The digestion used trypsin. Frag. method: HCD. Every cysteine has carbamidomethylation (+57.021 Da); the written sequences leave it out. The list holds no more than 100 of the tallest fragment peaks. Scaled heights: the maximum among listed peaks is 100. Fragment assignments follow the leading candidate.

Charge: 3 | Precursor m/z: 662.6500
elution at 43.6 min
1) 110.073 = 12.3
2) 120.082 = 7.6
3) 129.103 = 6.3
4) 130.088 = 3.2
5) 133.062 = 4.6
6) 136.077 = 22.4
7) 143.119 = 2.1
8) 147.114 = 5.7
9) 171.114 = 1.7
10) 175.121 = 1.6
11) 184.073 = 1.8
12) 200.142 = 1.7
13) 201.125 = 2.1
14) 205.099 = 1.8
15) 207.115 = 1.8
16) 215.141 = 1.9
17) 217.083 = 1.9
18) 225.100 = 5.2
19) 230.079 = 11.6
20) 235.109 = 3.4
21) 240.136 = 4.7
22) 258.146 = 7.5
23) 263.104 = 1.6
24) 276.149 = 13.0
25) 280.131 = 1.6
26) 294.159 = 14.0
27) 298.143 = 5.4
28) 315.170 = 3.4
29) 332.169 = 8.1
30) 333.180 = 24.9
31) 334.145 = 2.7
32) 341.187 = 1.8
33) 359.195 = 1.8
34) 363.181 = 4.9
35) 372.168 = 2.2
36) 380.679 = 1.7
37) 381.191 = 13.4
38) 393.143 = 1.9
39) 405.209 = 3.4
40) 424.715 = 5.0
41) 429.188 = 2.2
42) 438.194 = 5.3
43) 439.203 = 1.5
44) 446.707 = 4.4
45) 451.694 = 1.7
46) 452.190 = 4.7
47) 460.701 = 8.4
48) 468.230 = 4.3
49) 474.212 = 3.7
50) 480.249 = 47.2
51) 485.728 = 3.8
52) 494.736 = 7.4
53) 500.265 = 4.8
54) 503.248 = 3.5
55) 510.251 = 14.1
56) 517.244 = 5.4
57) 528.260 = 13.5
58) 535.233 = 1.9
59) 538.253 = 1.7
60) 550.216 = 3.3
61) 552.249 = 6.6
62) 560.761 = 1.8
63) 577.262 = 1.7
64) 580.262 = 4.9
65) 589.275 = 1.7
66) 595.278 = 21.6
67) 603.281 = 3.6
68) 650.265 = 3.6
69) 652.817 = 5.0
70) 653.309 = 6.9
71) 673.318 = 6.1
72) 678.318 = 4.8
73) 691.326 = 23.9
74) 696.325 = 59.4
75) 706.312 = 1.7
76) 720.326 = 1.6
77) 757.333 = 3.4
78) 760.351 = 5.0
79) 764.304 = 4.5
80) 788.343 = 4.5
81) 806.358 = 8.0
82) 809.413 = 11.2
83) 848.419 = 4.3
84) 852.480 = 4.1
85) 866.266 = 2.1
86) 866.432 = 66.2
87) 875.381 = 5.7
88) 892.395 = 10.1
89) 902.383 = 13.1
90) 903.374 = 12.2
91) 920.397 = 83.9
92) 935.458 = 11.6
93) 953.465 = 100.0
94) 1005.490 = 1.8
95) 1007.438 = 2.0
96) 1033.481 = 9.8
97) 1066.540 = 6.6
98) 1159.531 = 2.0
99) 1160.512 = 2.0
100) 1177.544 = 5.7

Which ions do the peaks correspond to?
110.073 immonium H
120.082 immonium F
129.103 a_2
130.088 y_1-NH3
136.077 immonium Y
143.119 GL-CO internal
147.114 y_1
171.114 GL internal
201.125 IS internal
205.099 FG internal
207.115 SF-CO internal
215.141 LT internal
217.083 TD internal
225.100 HS internal
230.079 N[Deamidated]N internal
235.109 SF internal
258.146 y_2-H2O
263.104 DF internal
276.149 b_3-H2O
294.159 b_3
298.143 y_5 2+
315.170 y_3-H2O
333.180 y_3
334.145 FGE internal
359.195 SGLT internal
363.181 b_4-H2O
372.168 HSF internal
381.191 b_4
393.143 YN[Deamidated]N internal
405.209 y_7 2+
424.715 y_8-H2O 2+
451.694 b_8-H2O 2+
452.190 b_8-NH3 2+
460.701 b_8 2+
468.230 y_9-H2O 2+
480.249 y_4
500.265 a_5
510.251 b_5-H2O
517.244 b_9 2+
528.260 b_5
535.233 HSFY internal
552.249 b_10-NH3 2+
560.761 b_10 2+
577.262 y_5-H2O
580.262 b_11-H2O 2+
589.275 b_11 2+
595.278 y_5
673.318 b_6-H2O
678.318 y_6-H2O
691.326 b_6
696.325 y_6
788.343 b_7-H2O
806.358 b_7
809.413 y_7
848.419 y_8-H2O
866.432 y_8
902.383 b_8-H2O
903.374 b_8-NH3
920.397 b_8
935.458 y_9-H2O
953.465 y_9
1005.490 a_9
1033.481 b_9
1159.531 b_11-H2O
1160.512 b_11-NH3
1177.544 b_11

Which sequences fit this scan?
1) GVHSFYN[Deamidated]NISGLTDFGEK (prob. 95%)
2) GVHSFYNN[Deamidated]ISGLTDFGEK (prob. 5%)